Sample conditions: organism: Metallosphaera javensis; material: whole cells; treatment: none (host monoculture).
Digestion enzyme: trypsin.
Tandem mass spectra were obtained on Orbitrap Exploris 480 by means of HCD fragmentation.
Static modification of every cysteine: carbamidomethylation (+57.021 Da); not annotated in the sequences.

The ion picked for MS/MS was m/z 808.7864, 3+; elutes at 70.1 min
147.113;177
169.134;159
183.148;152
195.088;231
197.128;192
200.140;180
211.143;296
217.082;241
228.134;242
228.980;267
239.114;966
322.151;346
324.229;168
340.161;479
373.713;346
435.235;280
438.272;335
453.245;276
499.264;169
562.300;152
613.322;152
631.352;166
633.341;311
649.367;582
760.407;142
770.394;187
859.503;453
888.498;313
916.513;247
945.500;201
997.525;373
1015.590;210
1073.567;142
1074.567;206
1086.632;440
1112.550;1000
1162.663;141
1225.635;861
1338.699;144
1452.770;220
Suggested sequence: THTLPVPLLNILN[+0.9840]GGLHAGNMLK
Assignment confidence: almost certain
Competing matches: n/a
Modified residues: deamidation on N13; Elemental formula: C109H182N30O30S; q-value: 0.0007; Neutral mass: 2423.337 Da; Residues the ladder does not order: T1-H2, P5-V6, G14-L16, G19-L22
Assigned peaks: 147.113 y1 | 169.134 int PV-CO | 183.148 int LP-CO | 197.128 int PV | 200.140 int LN-CO | 211.143 int LP | 228.134 int LN | 239.114 b2 | 322.151 b3-H2O | 324.229 int PLL | 340.161 b3 | 373.713 b7²⁺ | 435.235 b4-H2O | 438.272 int PLLN | 453.245 b4 | 499.264 y10²⁺ | 562.300 y5 | 613.322 y12²⁺ | 631.352 b6-H2O | 633.341 y6 | 649.367 b6 | 770.394 y7 | 859.503 b8 | 888.498 y17²⁺ | 997.525 y10 | 1074.567 b21-NH3²⁺ | 1086.632 b10 | 1112.550 y11 | 1225.635 y12 | 1452.770 y14